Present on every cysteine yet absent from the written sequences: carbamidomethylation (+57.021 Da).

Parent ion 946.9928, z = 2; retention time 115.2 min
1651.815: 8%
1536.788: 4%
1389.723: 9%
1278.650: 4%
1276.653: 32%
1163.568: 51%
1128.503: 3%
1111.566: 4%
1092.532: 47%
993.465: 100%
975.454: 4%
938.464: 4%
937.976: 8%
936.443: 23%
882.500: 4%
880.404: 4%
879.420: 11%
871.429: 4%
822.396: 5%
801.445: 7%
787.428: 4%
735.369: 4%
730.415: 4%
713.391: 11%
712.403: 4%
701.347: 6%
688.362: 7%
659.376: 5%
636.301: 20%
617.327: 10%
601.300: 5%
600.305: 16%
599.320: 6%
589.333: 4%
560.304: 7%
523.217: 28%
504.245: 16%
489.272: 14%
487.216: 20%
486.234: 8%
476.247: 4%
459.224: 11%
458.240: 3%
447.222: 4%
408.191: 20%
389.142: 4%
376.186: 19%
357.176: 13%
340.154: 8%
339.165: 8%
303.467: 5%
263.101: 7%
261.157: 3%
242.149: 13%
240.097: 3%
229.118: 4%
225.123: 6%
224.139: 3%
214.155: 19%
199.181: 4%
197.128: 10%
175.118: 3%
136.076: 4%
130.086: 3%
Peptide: QIDFLLAVGGGSVIDCTK
Probability: 0.99
Chemical formula: C83H137N21O27S | Calculated mass: 1891.9713 Da | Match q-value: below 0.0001 | Source protein: YugK (BATR1942_13525, A0ABM5M0D3) | Protein's organism: Bacillus atrophaeus | Order not shown by the fragments: Q1-I2, C16-K18
Peak annotations: 993.465: y10; 1163.568: y12; 1092.532: y11; 1276.653: y13; 523.217: y4; 936.443: y9; 636.301: y5; 408.191: y3; 487.216: b4-NH3; 376.186: internal-IDF; 214.155: a2; 600.305: b5-NH3; 504.245: b4; 489.272: internal-IDFL; 242.149: b2; 357.176: b3; 713.391: b6-NH3; 879.420: y8; 617.327: b5; 486.234: b4-H2O; 339.165: b3-H2O; 937.976: parent-H2O++; 801.445: b7; 263.101: internal-DF; 599.320: b5-H2O; 225.123: b2-NH3; 822.396: y7; 229.118: internal-ID; 975.454: y10-H2O; 735.369: y6; 589.333: a5; 712.403: b6-H2O; 730.415: b6; 882.500: b8-H2O; 476.247: a4; 224.139: b2-H2O; 130.086: y1-NH3; 261.157: internal-FL

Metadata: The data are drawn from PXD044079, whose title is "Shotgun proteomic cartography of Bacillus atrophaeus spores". The sample derives from Bacillus atrophaeus ATCC 9372. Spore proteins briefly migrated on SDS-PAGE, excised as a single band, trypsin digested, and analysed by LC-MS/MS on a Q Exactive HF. Sample details: strain: ATCC 9372; material: spores; extract: SDS-PAGE single band, trypsin digest. Cleaved with trypsin. MS instrument: Q Exactive HF.